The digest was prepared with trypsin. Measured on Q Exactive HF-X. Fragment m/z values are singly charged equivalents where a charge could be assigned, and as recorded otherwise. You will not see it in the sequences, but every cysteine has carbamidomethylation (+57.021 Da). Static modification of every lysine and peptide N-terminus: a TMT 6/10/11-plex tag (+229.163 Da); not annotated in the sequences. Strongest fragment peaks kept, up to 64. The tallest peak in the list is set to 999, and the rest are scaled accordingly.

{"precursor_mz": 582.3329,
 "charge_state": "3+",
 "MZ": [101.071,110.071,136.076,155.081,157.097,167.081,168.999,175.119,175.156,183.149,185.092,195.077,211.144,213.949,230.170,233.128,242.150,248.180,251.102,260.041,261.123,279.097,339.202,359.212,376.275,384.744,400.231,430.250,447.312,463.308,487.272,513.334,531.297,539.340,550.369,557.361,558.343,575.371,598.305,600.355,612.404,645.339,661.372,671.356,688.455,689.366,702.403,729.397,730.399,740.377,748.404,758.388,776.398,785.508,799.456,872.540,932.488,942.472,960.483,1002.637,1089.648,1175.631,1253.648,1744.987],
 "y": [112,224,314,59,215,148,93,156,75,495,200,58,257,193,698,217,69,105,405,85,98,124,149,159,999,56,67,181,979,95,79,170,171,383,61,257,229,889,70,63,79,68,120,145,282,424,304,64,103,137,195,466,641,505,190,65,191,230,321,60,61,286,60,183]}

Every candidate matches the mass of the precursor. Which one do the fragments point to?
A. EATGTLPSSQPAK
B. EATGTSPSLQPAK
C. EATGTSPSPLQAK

EATGTSPSPLQAK, candidate C.

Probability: 0.99
Matched peaks:
101.071  immonium Q
157.097  internal-SP-CO
167.081  internal-SP-H2O
183.149  internal-PL-CO
185.092  internal-SP
211.144  internal-PL
230.170  cleaved tag
242.150  internal-LQ
339.202  internal-PLQ
359.212  b(1)
376.275  y(1)
384.744  y(5)-NH3++
430.250  b(2)
447.312  y(2)
531.297  b(3)
557.361  y(3)-H2O
558.343  y(3)-NH3
575.371  y(3)
661.372  a(5)
671.356  b(5)-H2O
688.455  y(4)
689.366  b(5)
748.404  a(6)
758.388  b(6)-H2O
776.398  b(6)
785.508  y(5)
872.540  y(6)
932.488  a(8)
942.472  b(8)-H2O
960.483  b(8)
1744.987  p